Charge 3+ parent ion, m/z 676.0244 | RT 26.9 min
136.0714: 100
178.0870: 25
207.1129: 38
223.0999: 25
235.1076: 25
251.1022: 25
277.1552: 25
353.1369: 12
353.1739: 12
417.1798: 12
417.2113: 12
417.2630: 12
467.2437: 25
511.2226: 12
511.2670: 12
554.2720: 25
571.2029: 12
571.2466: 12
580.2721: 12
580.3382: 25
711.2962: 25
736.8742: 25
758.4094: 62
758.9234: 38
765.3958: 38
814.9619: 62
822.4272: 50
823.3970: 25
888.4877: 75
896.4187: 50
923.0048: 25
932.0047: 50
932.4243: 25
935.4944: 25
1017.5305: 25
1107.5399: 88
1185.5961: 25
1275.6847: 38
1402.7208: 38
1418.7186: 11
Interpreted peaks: b2 (251.1022) | y13²⁺ (758.4094) | y14²⁺ (814.9619) | y15²⁺ (888.4877) | y16-H2O²⁺ (923.0048) | y16²⁺ (932.0047) | y12 (1402.7208)
Peptide matches: {"YSFLLQDLQATNKPYPK": "90%"}
Formula: C95H144N22O27
Calculated mass: 2025.0571 Da
Precursor error: -2.8 ppm
Share of listed intensity explained: 27%
Precursor neutral mass: 2025.051 Da

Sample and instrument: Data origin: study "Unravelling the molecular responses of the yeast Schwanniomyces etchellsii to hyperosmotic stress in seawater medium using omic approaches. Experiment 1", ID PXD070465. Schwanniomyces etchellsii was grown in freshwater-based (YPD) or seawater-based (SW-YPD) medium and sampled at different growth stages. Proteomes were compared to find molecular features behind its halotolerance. Recorded for this sample: organism: Schwanniomyces etchellsii; strain: CECT 11406; material: yeast cells. The peptides come from proteins digested with trypsin. MS instrument: TripleTOF 6600+.